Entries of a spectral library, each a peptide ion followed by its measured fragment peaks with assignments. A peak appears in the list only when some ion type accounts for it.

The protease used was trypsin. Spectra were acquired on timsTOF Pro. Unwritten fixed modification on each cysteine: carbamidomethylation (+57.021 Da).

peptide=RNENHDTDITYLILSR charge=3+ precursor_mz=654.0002
x=375.152 ab=73 id=b6-NH3 2+
x=383.661 ab=344 id=b6 2+
x=400.194 ab=110 id=b3
x=425.180 ab=77 id=b7-H2O 2+
x=482.692 ab=130 id=b8-H2O 2+
x=488.320 ab=84 id=y4
x=491.701 ab=999 id=b8 2+
x=514.240 ab=313 id=b4
x=548.244 ab=183 id=b9 2+
x=589.762 ab=335 id=b10-H2O 2+
x=601.402 ab=520 id=y5
x=648.003 ab=101 id=precursor-H2O 3+
x=764.469 ab=259 id=y6
x=865.521 ab=909 id=y7
x=978.594 ab=131 id=y8
x=982.392 ab=132 id=b8
P(correct): 99%